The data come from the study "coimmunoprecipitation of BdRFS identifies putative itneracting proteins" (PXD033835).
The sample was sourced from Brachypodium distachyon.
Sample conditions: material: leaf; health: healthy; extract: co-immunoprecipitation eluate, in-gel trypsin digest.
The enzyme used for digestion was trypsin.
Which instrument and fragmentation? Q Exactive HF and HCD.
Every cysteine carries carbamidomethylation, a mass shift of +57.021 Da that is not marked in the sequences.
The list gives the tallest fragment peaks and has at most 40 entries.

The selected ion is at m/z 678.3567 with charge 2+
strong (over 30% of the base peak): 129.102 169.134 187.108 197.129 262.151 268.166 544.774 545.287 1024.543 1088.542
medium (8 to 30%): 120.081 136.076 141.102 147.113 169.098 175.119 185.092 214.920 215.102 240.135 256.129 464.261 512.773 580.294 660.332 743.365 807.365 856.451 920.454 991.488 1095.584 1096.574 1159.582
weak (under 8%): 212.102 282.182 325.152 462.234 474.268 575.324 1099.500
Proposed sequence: PVAPALM(ox)DAAVER - 0.99
Elemental formula: C58H98N16O19S; Error: +5.4 ppm; Bonds covered: 8 of 12; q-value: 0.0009; Peptide ends: one end was not made by the enzyme; Order taken from the database: P1-V2, D8-A9, A10-E12
Ions assigned:
  175.119 y1 +R
  474.268 y4 +AVE
  660.332 y6 +DA
  807.365 y7 +M(ox)
  920.454 y8 +L
  991.488 y9 +A
  1088.542 y10 +P
  544.774 y10²⁺
  1159.582 y11 +A
  580.294 y11²⁺
  197.129 b2 +PV
  268.166 b3 +A
  743.365 y7-CH4SO
  856.451 y8-CH4SO
  1024.543 y10-CH4SO
  512.773 y10-CH4SO²⁺
  1095.584 y11-CH4SO
  169.134 a2
  141.102 internal AP-CO
  169.098 internal AP
  240.135 internal APA
  282.182 internal PAL